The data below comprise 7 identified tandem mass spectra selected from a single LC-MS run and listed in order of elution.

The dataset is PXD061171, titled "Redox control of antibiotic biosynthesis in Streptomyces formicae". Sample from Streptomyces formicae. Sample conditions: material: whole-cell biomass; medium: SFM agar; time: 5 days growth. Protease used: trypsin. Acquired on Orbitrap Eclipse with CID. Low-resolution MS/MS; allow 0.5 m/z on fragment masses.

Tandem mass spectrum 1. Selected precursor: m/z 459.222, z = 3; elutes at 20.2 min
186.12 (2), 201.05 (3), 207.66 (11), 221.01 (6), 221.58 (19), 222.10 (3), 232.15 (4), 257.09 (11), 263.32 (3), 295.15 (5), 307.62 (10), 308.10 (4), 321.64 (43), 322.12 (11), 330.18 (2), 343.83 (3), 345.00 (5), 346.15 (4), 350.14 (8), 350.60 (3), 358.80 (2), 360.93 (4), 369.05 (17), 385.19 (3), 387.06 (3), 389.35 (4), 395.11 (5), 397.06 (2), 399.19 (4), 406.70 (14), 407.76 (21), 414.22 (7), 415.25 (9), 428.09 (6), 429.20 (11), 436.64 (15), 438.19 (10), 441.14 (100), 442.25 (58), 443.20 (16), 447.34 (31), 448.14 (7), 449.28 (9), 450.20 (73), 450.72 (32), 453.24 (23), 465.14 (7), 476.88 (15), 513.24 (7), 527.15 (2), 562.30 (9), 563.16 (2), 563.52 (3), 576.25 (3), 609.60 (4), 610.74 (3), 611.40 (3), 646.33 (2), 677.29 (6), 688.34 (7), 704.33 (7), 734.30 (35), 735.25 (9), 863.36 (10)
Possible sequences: {"(+304.21)-HAEGDDTNGR": "very high, 99%"}
Modifications: a TMTpro tag on the N-terminus
Monoisotopic mass: 1374.6449 Da
Protein's organism: Streptomyces formicae
Residues the ladder does not order: T7-N8, G9-R10
Peak identities:
186.12 2 unknown
201.05 3 unknown
207.66 11 unknown
221.01 6 unknown
221.58 19 b1++
222.10 3 unknown
232.15 4 y2
257.09 11 b2++
263.32 3 unknown
295.15 5 unknown
307.62 10 unknown
308.10 4 unknown
321.64 43 b3++
322.12 11 unknown
330.18 2 unknown
343.83 3 unknown
345.00 5 unknown
346.15 4 unknown
350.14 8 unknown
350.60 3 unknown
358.80 2 unknown
360.93 4 unknown
369.05 17 unknown
385.19 3 unknown
387.06 3 unknown
389.35 4 unknown
395.11 5 unknown
397.06 2 unknown
399.19 4 unknown
406.70 14 unknown
407.76 21 b5++
414.22 7 unknown
415.25 9 unknown
428.09 6 unknown
429.20 11 y4-H2O
436.64 15 unknown
438.19 10 unknown
441.14 100 unknown
442.25 58 unknown
443.20 16 unknown
447.34 31 y4
448.14 7 y4 isotope
449.28 9 unknown
450.20 73 unknown
450.72 32 unknown
453.24 23 precursor-H2O+++
465.14 7 unknown
476.88 15 unknown
513.24 7 b2
527.15 2 unknown
562.30 9 y5
563.16 2 y5 isotope
563.52 3 unknown
576.25 3 unknown
609.60 4 unknown
610.74 3 unknown
611.40 3 unknown
646.33 2 unknown
677.29 6 y6
688.34 7 unknown
704.33 7 unknown
734.30 35 y7
735.25 9 y7 isotope
863.36 10 y8

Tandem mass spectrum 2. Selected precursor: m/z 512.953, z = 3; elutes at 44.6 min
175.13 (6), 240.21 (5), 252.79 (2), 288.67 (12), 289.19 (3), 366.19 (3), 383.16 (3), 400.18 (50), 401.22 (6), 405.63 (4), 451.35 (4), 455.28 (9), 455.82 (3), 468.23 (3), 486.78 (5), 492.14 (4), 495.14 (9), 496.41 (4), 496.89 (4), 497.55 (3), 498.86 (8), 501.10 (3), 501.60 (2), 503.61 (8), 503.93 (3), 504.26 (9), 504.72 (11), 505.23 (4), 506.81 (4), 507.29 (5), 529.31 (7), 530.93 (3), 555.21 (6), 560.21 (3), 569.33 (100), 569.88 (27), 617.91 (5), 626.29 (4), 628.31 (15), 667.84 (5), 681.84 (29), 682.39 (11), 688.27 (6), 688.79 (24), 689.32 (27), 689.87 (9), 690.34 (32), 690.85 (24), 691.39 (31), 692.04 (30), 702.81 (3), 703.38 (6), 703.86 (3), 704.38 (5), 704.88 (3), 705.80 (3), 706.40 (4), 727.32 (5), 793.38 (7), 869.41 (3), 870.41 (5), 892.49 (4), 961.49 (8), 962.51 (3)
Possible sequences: {"(+304.21)-RDYAVVEPQR": "very high, 99%"}
Modifications: a TMTpro tag on the N-terminus
Monoisotopic mass: 1535.8381 Da
Protein's organism: Streptomyces formicae
Residues the ladder does not order: R1-D2, Y3-A4
Peak identities:
175.13 6 y1
240.21 5 unknown
252.79 2 unknown
288.67 12 b2++
289.19 3 unknown
366.19 3 unknown
383.16 3 y3-NH3
400.18 50 y3
401.22 6 y3 isotope
405.63 4 unknown
451.35 4 unknown
455.28 9 b5++
455.82 3 unknown
468.23 3 unknown
486.78 5 unknown
492.14 4 unknown
495.14 9 unknown
496.41 4 unknown
496.89 4 unknown
497.55 3 unknown
498.86 8 unknown
501.10 3 unknown
501.60 2 unknown
503.61 8 unknown
503.93 3 unknown
504.26 9 unknown
504.72 11 b6++
505.23 4 unknown
506.81 4 unknown
507.29 5 unknown
529.31 7 y4
530.93 3 unknown
555.21 6 unknown
560.21 3 unknown
569.33 100 b7++
569.88 27 unknown
617.91 5 b8++
626.29 4 unknown
628.31 15 y5
667.84 5 unknown
681.84 29 b9++
682.39 11 unknown
688.27 6 unknown
688.79 24 unknown
689.32 27 unknown
689.87 9 unknown
690.34 32 unknown
690.85 24 unknown
691.39 31 unknown
692.04 30 unknown
702.81 3 unknown
703.38 6 unknown
703.86 3 unknown
704.38 5 unknown
704.88 3 unknown
705.80 3 unknown
706.40 4 unknown
727.32 5 y6
793.38 7 b4-NH3
869.41 3 unknown
870.41 5 unknown
892.49 4 b5-NH3
961.49 8 y8
962.51 3 y8 isotope

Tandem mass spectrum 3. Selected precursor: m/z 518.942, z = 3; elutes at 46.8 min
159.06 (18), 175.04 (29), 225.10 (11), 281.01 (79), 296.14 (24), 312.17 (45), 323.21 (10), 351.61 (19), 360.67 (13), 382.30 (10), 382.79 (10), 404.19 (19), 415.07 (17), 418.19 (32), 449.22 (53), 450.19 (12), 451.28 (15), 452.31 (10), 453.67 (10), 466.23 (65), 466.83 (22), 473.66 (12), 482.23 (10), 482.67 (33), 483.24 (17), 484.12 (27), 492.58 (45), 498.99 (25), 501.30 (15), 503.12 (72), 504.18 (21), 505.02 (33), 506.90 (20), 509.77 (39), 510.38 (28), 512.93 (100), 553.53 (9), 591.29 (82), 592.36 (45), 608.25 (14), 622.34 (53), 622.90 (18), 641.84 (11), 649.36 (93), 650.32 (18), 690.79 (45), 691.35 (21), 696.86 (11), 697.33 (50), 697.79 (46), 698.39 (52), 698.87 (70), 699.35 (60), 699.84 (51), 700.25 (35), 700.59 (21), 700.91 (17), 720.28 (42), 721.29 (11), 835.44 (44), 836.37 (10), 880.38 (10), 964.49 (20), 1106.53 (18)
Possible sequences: {"(+304.21)-SLSGWEAAHHR": "very high, 99%"}
Modifications: a TMTpro tag on the N-terminus
Monoisotopic mass: 1553.8024 Da
Protein's organism: Streptomyces formicae
Residues the ladder does not order: S1-S3
Peak identities:
159.06 18 immonium W
175.04 29 y1
225.10 11 y3++
281.01 79 unknown
296.14 24 y5++
312.17 45 y2
323.21 10 unknown
351.61 19 unknown
360.67 13 y6++
382.30 10 unknown
382.79 10 unknown
404.19 19 unknown
415.07 17 unknown
418.19 32 b5++
449.22 53 y3
450.19 12 y3 isotope
451.28 15 unknown
452.31 10 unknown
453.67 10 y7++
466.23 65 unknown
466.83 22 unknown
473.66 12 unknown
482.23 10 y8++
482.67 33 unknown
483.24 17 b6++
484.12 27 unknown
492.58 45 unknown
498.99 25 unknown
501.30 15 unknown
503.12 72 unknown
504.18 21 unknown
505.02 33 unknown
506.90 20 unknown
509.77 39 unknown
510.38 28 unknown
512.93 100 precursor-H2O+++
553.53 9 unknown
591.29 82 y5
592.36 45 unknown
608.25 14 unknown
622.34 53 b9++
622.90 18 unknown
641.84 11 unknown
649.36 93 b4
650.32 18 b4 isotope
690.79 45 b10++
691.35 21 unknown
696.86 11 unknown
697.33 50 unknown
697.79 46 unknown
698.39 52 unknown
698.87 70 unknown
699.35 60 unknown
699.84 51 unknown
700.25 35 unknown
700.59 21 unknown
700.91 17 unknown
720.28 42 y6
721.29 11 y6 isotope
835.44 44 b5
836.37 10 b5 isotope
880.38 10 unknown
964.49 20 b6
1106.53 18 b8

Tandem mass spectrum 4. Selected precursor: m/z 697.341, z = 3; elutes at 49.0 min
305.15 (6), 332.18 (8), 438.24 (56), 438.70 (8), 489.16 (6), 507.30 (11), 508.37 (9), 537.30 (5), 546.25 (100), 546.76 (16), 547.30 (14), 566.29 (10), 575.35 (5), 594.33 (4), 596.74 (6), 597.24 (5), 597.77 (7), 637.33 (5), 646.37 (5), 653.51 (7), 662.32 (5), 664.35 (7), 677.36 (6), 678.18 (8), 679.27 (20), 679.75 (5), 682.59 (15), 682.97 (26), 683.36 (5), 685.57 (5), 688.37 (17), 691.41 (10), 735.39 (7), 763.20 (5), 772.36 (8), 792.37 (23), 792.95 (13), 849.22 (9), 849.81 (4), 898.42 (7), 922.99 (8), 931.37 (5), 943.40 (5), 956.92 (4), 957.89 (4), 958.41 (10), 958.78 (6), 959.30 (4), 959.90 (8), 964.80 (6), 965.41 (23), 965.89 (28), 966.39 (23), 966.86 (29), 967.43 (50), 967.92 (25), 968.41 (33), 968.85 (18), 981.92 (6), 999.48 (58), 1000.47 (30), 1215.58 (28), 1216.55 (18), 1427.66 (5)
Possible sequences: {"(+304.21)-SDRPDTDTYSTPGFAR": "very high, 99%"}
Modifications: a TMTpro tag on the N-terminus
Monoisotopic mass: 2089.0037 Da
Protein's organism: Streptomyces formicae
Residues the ladder does not order: S1-D2, P4-D5, T6-D7, S10-T11, P12-F14, A15-R16
Peak identities:
305.15 6 unknown
332.18 8 b3++
438.24 56 b5++
438.70 8 unknown
489.16 6 unknown
507.30 11 b2
508.37 9 unknown
537.30 5 unknown
546.25 100 b7++
546.76 16 unknown
547.30 14 unknown
566.29 10 unknown
575.35 5 unknown
594.33 4 unknown
596.74 6 b8++
597.24 5 unknown
597.77 7 unknown
637.33 5 unknown
646.37 5 b3-NH3
653.51 7 unknown
662.32 5 unknown
664.35 7 unknown
677.36 6 unknown
678.18 8 unknown
679.27 20 unknown
679.75 5 unknown
682.59 15 unknown
682.97 26 unknown
683.36 5 unknown
685.57 5 unknown
688.37 17 unknown
691.41 10 precursor-H2O+++
735.39 7 y7
763.20 5 unknown
772.36 8 b11++
792.37 23 y14++
792.95 13 unknown
849.22 9 unknown
849.81 4 unknown
898.42 7 y8
922.99 8 b14++
931.37 5 unknown
943.40 5 unknown
956.92 4 unknown
957.89 4 unknown
958.41 10 b15++ or b6-H2O
958.78 6 unknown
959.30 4 unknown
959.90 8 unknown
964.80 6 unknown
965.41 23 unknown
965.89 28 unknown
966.39 23 unknown
966.86 29 unknown
967.43 50 unknown
967.92 25 unknown
968.41 33 unknown
968.85 18 unknown
981.92 6 unknown
999.48 58 y9
1000.47 30 y9 isotope
1215.58 28 y11
1216.55 18 y11 isotope
1427.66 5 y13

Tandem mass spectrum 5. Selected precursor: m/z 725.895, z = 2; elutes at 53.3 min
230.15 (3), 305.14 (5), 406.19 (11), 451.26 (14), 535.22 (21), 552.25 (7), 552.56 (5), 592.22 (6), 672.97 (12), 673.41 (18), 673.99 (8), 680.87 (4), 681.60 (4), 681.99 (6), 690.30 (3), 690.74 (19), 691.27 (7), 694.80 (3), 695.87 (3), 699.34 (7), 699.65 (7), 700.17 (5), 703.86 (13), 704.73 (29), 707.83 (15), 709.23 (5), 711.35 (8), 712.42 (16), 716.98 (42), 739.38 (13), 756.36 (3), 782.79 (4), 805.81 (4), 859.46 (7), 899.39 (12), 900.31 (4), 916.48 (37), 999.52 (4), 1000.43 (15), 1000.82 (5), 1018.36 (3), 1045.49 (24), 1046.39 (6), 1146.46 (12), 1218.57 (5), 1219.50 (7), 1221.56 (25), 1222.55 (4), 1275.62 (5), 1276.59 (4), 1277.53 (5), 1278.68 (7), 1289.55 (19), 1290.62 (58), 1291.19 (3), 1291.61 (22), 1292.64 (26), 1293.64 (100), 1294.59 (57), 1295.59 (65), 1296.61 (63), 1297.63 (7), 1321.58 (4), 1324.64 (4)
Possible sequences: {"(+304.21)-TEGFC(+57.02)TK(+304.21)": "very high, 99%"}
Modifications: a TMTpro tag on the N-terminus, carbamidomethylation on C5 and a TMTpro tag on K7
Monoisotopic mass: 1449.7783 Da
Residues the ladder does not order: none
Peak identities:
230.15 3 unknown
305.14 5 unknown
406.19 11 b1
451.26 14 y1
535.22 21 b2
552.25 7 y2
552.56 5 unknown
592.22 6 b3
672.97 12 unknown
673.41 18 unknown
673.99 8 unknown
680.87 4 unknown
681.60 4 unknown
681.99 6 unknown
690.30 3 unknown
690.74 19 unknown
691.27 7 unknown
694.80 3 unknown
695.87 3 unknown
699.34 7 unknown
699.65 7 unknown
700.17 5 unknown
703.86 13 unknown
704.73 29 unknown
707.83 15 unknown
709.23 5 unknown
711.35 8 a4
712.42 16 y3
716.98 42 precursor-H2O++
739.38 13 b4
756.36 3 unknown
782.79 4 unknown
805.81 4 unknown
859.46 7 y4
899.39 12 b5
900.31 4 b5 isotope
916.48 37 y5
999.52 4 unknown
1000.43 15 b6
1000.82 5 unknown
1018.36 3 unknown
1045.49 24 y6
1046.39 6 y6 isotope
1146.46 12 unknown
1218.57 5 unknown
1219.50 7 unknown
1221.56 25 unknown
1222.55 4 unknown
1275.62 5 unknown
1276.59 4 unknown
1277.53 5 unknown
1278.68 7 unknown
1289.55 19 unknown
1290.62 58 unknown
1291.19 3 unknown
1291.61 22 unknown
1292.64 26 unknown
1293.64 100 unknown
1294.59 57 unknown
1295.59 65 unknown
1296.61 63 unknown
1297.63 7 unknown
1321.58 4 unknown
1324.64 4 unknown

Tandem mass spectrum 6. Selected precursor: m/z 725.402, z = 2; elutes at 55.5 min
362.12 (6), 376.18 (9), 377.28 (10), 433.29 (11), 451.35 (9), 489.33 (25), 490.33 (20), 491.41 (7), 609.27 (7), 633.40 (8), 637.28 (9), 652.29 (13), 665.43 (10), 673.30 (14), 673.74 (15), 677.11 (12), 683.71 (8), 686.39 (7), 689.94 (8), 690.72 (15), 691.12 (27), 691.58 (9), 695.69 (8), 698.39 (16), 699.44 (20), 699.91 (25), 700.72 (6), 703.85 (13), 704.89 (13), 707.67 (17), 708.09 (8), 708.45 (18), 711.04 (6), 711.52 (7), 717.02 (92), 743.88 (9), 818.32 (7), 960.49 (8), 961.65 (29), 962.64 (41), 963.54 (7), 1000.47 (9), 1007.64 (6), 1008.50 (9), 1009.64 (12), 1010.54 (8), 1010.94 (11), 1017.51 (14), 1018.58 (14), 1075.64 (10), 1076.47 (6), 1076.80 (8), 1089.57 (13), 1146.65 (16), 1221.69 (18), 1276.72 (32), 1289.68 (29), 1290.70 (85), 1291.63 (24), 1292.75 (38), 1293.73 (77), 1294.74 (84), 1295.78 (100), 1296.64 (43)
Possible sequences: {"(+304.21)-GAGGTGLSGLAER": "high, 90%"}
Modifications: a TMTpro tag on the N-terminus
Monoisotopic mass: 1448.7908 Da
Protein's organism: Streptomyces formicae
Residues the ladder does not order: G4-L7, S8-G9, E12-R13
Peak identities:
362.12 6 b1
376.18 9 unknown
377.28 10 unknown
433.29 11 b2
451.35 9 unknown
489.33 25 unknown
490.33 20 unknown
491.41 7 unknown
609.27 7 unknown
633.40 8 unknown
637.28 9 unknown
652.29 13 unknown
665.43 10 unknown
673.30 14 unknown
673.74 15 unknown
677.11 12 unknown
683.71 8 unknown
686.39 7 unknown
689.94 8 unknown
690.72 15 unknown
691.12 27 unknown
691.58 9 unknown
695.69 8 unknown
698.39 16 unknown
699.44 20 unknown
699.91 25 unknown
700.72 6 unknown
703.85 13 unknown
704.89 13 unknown
707.67 17 unknown
708.09 8 unknown
708.45 18 unknown
711.04 6 unknown
711.52 7 unknown
717.02 92 unknown
743.88 9 unknown
818.32 7 b7
960.49 8 y10
961.65 29 unknown
962.64 41 b9
963.54 7 b9 isotope
1000.47 9 y11-NH3
1007.64 6 unknown
1008.50 9 unknown
1009.64 12 unknown
1010.54 8 unknown
1010.94 11 unknown
1017.51 14 y11
1018.58 14 unknown
1075.64 10 b10
1076.47 6 b10 isotope
1076.80 8 unknown
1089.57 13 unknown
1146.65 16 b11
1221.69 18 unknown
1276.72 32 unknown
1289.68 29 unknown
1290.70 85 unknown
1291.63 24 unknown
1292.75 38 unknown
1293.73 77 unknown
1294.74 84 unknown
1295.78 100 unknown
1296.64 43 unknown

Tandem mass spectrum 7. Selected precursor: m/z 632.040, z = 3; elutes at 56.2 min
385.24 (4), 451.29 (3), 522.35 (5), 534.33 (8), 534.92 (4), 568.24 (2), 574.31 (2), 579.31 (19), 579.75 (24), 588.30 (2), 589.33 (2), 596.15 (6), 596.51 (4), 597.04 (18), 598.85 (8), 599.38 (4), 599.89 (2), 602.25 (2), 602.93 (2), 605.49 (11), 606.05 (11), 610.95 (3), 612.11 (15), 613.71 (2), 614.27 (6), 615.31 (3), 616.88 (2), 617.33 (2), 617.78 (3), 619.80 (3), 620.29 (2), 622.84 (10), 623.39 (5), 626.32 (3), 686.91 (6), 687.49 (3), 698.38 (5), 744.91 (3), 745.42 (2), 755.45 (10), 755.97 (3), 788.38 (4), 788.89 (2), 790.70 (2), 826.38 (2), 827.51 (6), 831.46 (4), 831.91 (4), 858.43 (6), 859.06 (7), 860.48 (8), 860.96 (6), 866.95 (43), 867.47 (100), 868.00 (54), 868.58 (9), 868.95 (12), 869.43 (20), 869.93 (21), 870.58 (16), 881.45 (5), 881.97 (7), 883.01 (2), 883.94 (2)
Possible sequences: {"(+304.21)-TYEELK(+304.21)HPLR": "high, 90%"}
Modifications: a TMTpro tag on the N-terminus and a TMTpro tag on K6
Monoisotopic mass: 1893.0969 Da
Protein's organism: Streptomyces formicae
Residues the ladder does not order: T1-E3, L5-K6, P8-R10
Peak identities:
385.24 4 y3
451.29 3 unknown
522.35 5 y4
534.33 8 y6++
534.92 4 unknown
568.24 2 unknown
574.31 2 unknown
579.31 19 unknown
579.75 24 unknown
588.30 2 unknown
589.33 2 unknown
596.15 6 unknown
596.51 4 unknown
597.04 18 unknown
598.85 8 unknown
599.38 4 unknown
599.89 2 unknown
602.25 2 unknown
602.93 2 unknown
605.49 11 unknown
606.05 11 unknown
610.95 3 unknown
612.11 15 unknown
613.71 2 unknown
614.27 6 unknown
615.31 3 unknown
616.88 2 unknown
617.33 2 unknown
617.78 3 unknown
619.80 3 unknown
620.29 2 unknown
622.84 10 unknown
623.39 5 unknown
626.32 3 unknown
686.91 6 unknown
687.49 3 unknown
698.38 5 b3
744.91 3 unknown
745.42 2 unknown
755.45 10 b7++
755.97 3 unknown
788.38 4 unknown
788.89 2 unknown
790.70 2 unknown
826.38 2 unknown
827.51 6 b4
831.46 4 unknown
831.91 4 unknown
858.43 6 unknown
859.06 7 unknown
860.48 8 unknown
860.96 6 unknown
866.95 43 unknown
867.47 100 unknown
868.00 54 unknown
868.58 9 unknown
868.95 12 unknown
869.43 20 unknown
869.93 21 unknown
870.58 16 unknown
881.45 5 unknown
881.97 7 unknown
883.01 2 unknown
883.94 2 unknown